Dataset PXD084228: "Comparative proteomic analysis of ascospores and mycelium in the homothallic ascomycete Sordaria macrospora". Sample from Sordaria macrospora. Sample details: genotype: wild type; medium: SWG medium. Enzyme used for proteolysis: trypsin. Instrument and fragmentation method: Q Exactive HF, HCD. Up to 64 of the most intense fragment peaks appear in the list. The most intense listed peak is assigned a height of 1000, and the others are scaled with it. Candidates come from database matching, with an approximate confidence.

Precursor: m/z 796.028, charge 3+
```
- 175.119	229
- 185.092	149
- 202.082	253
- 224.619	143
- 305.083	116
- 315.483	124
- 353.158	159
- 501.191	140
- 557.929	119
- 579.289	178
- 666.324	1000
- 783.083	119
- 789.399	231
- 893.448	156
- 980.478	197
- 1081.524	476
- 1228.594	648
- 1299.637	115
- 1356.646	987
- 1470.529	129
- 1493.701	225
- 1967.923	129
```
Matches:
1. PSNSDTGFSHGAFTSNISGFAER [very strong]
Modifications: none
Molecular formula: C102H148N30O37
Theoretical neutral mass: 2385.0622 Da
Intensity explained: 82%
Protein: RRM domain-containing protein (SMACR_08880, A0A8S9A3Z8)
Location: 29-51
Taxon: Sordaria macrospora
Residues the ladder does not order: P1-S2, N3-D5, T6-S9, N16-I17, G19-E22
Matched peaks: y1 (175.119); b2 (185.092); int SN (202.082); int SHGA (353.158); b5 (501.191); y5 (579.289); y6 (666.324); y8 (893.448); y9 (980.478); y10 (1081.524); y11 (1228.594); y12 (1299.637); y13 (1356.646); y14 (1493.701)